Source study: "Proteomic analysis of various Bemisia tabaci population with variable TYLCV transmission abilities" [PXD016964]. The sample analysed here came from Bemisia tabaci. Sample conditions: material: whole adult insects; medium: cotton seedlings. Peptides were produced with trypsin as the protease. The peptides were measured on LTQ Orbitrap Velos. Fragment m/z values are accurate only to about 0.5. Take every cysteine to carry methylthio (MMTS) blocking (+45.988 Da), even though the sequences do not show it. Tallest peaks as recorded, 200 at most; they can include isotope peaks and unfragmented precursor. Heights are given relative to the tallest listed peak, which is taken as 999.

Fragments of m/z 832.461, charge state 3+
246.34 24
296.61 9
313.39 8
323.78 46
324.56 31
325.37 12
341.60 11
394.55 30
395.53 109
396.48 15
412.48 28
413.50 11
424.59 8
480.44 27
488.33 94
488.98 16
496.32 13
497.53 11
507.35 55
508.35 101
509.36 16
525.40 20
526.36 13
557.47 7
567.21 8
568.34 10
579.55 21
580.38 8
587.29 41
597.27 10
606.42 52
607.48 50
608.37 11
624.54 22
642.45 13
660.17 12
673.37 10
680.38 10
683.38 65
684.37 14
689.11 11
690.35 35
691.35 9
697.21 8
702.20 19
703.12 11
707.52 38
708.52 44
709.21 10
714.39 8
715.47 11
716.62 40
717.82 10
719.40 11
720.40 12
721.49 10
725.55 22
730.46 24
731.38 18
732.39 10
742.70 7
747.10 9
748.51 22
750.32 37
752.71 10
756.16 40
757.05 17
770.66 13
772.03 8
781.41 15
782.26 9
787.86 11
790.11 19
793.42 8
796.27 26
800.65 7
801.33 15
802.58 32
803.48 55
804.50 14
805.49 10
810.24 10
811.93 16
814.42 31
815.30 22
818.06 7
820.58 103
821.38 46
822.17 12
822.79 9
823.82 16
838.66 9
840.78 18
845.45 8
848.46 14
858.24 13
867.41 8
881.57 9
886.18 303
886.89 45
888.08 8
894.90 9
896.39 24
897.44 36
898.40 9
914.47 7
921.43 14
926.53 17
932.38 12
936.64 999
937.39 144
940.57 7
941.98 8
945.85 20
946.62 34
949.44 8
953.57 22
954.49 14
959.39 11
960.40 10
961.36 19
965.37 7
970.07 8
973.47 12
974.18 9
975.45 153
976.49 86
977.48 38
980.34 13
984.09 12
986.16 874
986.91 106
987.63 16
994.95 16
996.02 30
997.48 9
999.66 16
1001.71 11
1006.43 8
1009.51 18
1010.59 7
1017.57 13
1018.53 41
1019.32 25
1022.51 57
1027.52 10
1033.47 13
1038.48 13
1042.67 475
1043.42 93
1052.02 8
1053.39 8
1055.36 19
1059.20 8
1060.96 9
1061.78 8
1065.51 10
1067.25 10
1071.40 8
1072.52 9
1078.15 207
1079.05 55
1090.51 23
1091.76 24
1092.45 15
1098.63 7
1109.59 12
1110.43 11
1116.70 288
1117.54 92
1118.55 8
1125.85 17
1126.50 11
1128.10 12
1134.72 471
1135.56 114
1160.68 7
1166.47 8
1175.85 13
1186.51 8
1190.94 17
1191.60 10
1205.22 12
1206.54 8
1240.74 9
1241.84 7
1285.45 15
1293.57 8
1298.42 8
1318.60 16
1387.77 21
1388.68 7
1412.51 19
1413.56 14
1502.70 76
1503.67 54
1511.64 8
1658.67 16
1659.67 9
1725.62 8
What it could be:
1. QVLALVTLPELLDDPKYPEDVK (0.99)
Elemental formula: C115H187N25O36 | Bond coverage: 11 of 21 | Taxon: Bemisia tabaci | Observed mass: 2494.361 Da | Stretches of unproven order: Q1-V2, L8-E10, L11-D13, P15-K16, P18-K22
Peaks accounted for:
* 587.29 = y5
* 750.32 = y6
* 975.45 = y8
* 488.33 = y8++
* 1090.51 = y9
* 716.62 = y12++
* 886.18 = y15++
* 936.64 = y16++
* 986.16 = y17++
* 1042.67 = y18++
* 1078.15 = y19++
* 1134.72 = y20++
* 624.54 = b6
* 725.55 = b7
* 507.35 = b5-H2O
* 508.35 = b5-NH3
* 606.42 = b6-H2O
* 708.52 = b7-NH3
* 1387.77 = b13-H2O
* 1116.70 = b20-H2O++
* 820.58 = b8-H2O or y14-H2O++
* 509.36 = b5-NH3 iso1
* 976.49 = y8 iso1
* 1388.68 = b13-H2O iso1